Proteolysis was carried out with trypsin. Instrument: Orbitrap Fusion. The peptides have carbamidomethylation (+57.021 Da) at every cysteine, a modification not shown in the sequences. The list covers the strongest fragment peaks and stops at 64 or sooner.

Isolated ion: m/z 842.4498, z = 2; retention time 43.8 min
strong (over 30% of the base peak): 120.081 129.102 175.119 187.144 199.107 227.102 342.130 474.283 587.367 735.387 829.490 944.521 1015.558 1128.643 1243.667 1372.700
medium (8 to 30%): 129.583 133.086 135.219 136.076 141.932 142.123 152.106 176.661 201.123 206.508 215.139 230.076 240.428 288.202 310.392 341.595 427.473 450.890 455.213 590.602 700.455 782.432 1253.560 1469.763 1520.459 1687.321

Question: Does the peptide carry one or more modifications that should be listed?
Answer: No reportable modification.

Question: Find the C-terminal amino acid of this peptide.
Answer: The residue is arginine (R).

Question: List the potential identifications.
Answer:
* ITPEDLADELLWLR 0.99

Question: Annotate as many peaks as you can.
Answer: 175.119: y1, 288.202: y2, 474.283: y3, 587.367: y4, 700.455: y5, 829.490: y6, 944.521: y7, 1015.558: y8, 1128.643: y9, 1243.667: y10, 1372.700: y11, 1469.763: y12, 735.387: y12^2+, 215.139: b2, 187.144: a2, 199.107: int. TP, 227.102: int. PE, 342.130: int. PED, 455.213: int. PEDL

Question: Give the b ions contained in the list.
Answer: b2.